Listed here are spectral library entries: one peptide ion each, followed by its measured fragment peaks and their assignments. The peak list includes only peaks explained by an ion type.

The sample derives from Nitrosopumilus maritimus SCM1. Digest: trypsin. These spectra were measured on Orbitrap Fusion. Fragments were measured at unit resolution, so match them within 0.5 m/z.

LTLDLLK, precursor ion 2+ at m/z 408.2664
129.13;145 "y1-H2O"
147.16;312 "y1"
187.18;741 "a2"
197.18;126 "b2-H2O"
215.15;318 "b2"
242.28;58 "y2-H2O"
260.25;424 "y2"
310.22;23 "b3-H2O"
373.27;303 "y3"
374.32;58 "y3 isotope"
415.27;92 "a4"
425.27;128 "b4-H2O"
426.29;32 "b4-H2O isotope"
443.27;260 "b4"
444.30;54 "b4 isotope"
488.40;359 "y4"
489.38;91 "y4 isotope"
528.35;62 "a5"
538.38;70 "b5-H2O"
539.27;23 "b5-H2O isotope"
556.36;71 "b5"
557.35;30 "b5 isotope"
601.48;852 "y5"
602.41;323 "y5 isotope"
684.44;63 "y6-H2O"
702.48;1000 "y6"
703.49;427 "y6 isotope"
Confidence in the match: 98%

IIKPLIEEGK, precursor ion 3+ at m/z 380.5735
129.18;1000 "y1-H2O"
147.18;318 "y1"
187.19;128 "y2-NH3"
199.21;186 "a2"
204.21;196 "y2"
227.24;80 "b2"
315.22;95 "y3-H2O"
327.29;106 "a3"
333.26;91 "y3"
393.35;67 "y7^2"
444.29;129 "y4-H2O"
457.30;522 "y8^2"
462.31;145 "y4"
575.35;90 "y5"
688.41;63 "y6"
785.50;311 "y7"
786.50;150 "y7 isotope"
Confidence in the match: 99%